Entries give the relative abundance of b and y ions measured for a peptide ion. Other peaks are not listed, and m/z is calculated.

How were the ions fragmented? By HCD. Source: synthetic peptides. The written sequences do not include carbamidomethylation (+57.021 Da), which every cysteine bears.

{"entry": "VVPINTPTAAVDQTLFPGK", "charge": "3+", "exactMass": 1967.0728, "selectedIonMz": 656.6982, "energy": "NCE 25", "mz": [147.1128,199.1441,204.1343,296.1969,301.1870,395.7265,448.2554,453.2400,502.7742,561.3395,624.3351,624.3715,662.3872,672.8615,723.3854,790.4457,822.4720,885.4753,893.5091,905.4727,964.5462,1004.5411,1063.6146,1075.5782,1146.6154,1344.7158,1407.7478,1520.8319], "intensity": [0.06,0.26,0.08,0.02,1.00,0.02,0.41,0.04,0.04,0.17,0.04,0.04,0.18,0.04,0.02,0.10,0.01,0.41,0.03,0.37,0.06,0.13,0.03,0.06,0.02,0.06,0.02,0.02], "label": ["y1","b2","y2","b3","y3","y7++","y4","y8++","y9++","y5","y12++","b6","y6","y13++","y14++","y7","b8","y17++","b9","y8","b10","y9","b11","y10","y11","y13","b14","b15"]}

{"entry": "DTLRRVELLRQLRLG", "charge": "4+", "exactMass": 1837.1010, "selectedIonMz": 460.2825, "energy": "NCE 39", "mz": [189.1234,217.0819,321.6877,345.2245,418.2543,428.2798,435.7432,451.6210,458.3085,460.9405,484.8218,492.2853,498.6352,548.8273,549.3431,586.3671,598.8773,626.8779], "intensity": [0.30,0.12,0.12,0.26,0.30,0.18,1.00,0.39,0.40,0.19,0.70,0.49,0.42,0.28,0.70,0.53,0.32,0.11], "label": ["y2","b2","b5++","y3","b10+++","y7++","b7++","y11+++","y4","b11+++","y8++","b8++","b12+++","b9++","y9++","y5","y10++","b10++"]}

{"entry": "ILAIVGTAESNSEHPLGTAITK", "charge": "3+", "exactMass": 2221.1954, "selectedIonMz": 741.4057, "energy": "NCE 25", "mz": [147.1128,227.1754,248.1605,298.2125,361.2445,411.2966,432.2816,510.3650,590.3508,677.8517,742.3730,777.8915,800.4876,828.4154,856.9261,906.4603,937.5466,963.0024,998.5209,1055.0630,1066.5891,1153.6212,1354.6962], "intensity": [0.02,0.27,0.04,0.39,0.01,0.17,0.01,0.09,0.02,0.05,0.10,0.14,0.09,0.17,1.00,0.85,0.03,0.19,0.49,0.03,0.01,0.02,0.01], "label": ["y1","b2","y2","b3","y3","b4","y4","b5","y6","y13++","y14++","y15++","y8","y16++","y17++","y18++","y9","y19++","y20++","y21++","y10","y11","y13"]}

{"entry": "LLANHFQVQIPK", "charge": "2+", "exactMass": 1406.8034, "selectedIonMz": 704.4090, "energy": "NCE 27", "mz": [147.1128,227.1754,244.1656,298.2125,357.2496,412.2554,412.7243,462.2585,485.3082,498.7849,526.2878,549.3143,555.8063,582.8298,584.3766,591.3250,647.8669,696.3828,712.4352,824.4413,859.5036,923.5098,996.5625,1051.5684,1110.6055,1164.6523,1181.6426], "intensity": [0.06,0.13,1.00,0.03,0.09,0.02,0.01,0.02,0.04,0.07,0.10,0.08,0.10,0.05,0.03,0.25,0.09,0.21,0.06,0.07,0.10,0.09,0.06,0.23,0.03,0.36,0.05], "label": ["y1","b2","y2","b3","y3","b4","b7++","b8++","y4","y8++","b9++","b5","y9++","b10++","y5","y10++","y11++","b6","y6","b7","y7","b8","y8","b9","y9","b10","y10"]}

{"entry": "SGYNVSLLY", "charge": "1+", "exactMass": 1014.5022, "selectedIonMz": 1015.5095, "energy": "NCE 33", "mz": [182.0812,295.1652,308.1241,422.1670,521.2354,608.2675,721.3515,834.4356], "intensity": [0.09,0.19,0.56,1.00,0.79,0.25,0.32,0.12], "label": ["y1","y2","b3","b4","b5","b6","b7","b8"]}

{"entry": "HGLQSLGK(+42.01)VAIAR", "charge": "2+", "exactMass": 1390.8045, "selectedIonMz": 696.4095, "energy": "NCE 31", "mz": [175.1190,195.0876,246.1561,308.1717,359.2401,430.2773,436.2303,481.7745,523.2623,529.3456,636.3464,699.4512,756.4727,863.4734,869.5567,956.5887,962.5418,1033.5789,1084.6473,1146.6630,1197.7313,1254.7528], "intensity": [0.12,0.86,0.10,0.44,0.04,0.11,0.29,0.05,0.11,0.13,0.13,0.05,0.70,0.10,0.35,0.81,0.12,0.11,0.74,0.16,0.68,1.00], "label": ["y1","b2","y2","b3","y3","y4","b4","b9++","b5","y5","b6","y6","y7","b8","y8","y9","b9","b10","y10","b11","y11","y12"]}

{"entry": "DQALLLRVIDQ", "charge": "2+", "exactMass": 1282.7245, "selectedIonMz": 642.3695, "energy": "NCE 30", "mz": [147.0764,244.0928,262.1034,315.1299,375.1874,405.7452,428.2140,455.2794,474.2558,541.2980,630.3569,654.3821,743.4410,810.4832,856.5251,909.5516,969.6091,1022.6357,1040.6462,1137.6626], "intensity": [0.25,1.00,0.49,0.89,0.03,0.05,0.22,0.01,0.02,0.06,0.25,0.01,0.50,0.10,0.63,0.14,0.38,0.32,0.47,0.13], "label": ["y1","b2","y2","b3","y3","b7++","b4","b8++","y4","b5","y5","b6","y6","b7","y7","b8","y8","b9","y9","b10"]}

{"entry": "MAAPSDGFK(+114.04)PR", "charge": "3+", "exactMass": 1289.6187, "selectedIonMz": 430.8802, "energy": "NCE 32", "mz": [136.5895,175.1190,203.0849,257.6584,272.1717,274.1220,331.1927,359.7034,509.2592,514.3096,544.7778,661.3780,718.3995,833.4265,920.4584,1017.5112], "intensity": [0.03,0.42,0.42,0.04,1.00,0.18,0.05,0.03,0.84,0.57,0.07,0.22,0.62,0.55,1.00,0.20], "label": ["y2++","y1","b2","y3++","y2","b3","y4++","y5++","y8++","y3","y9++","y4","y5","y6","y7","y8"]}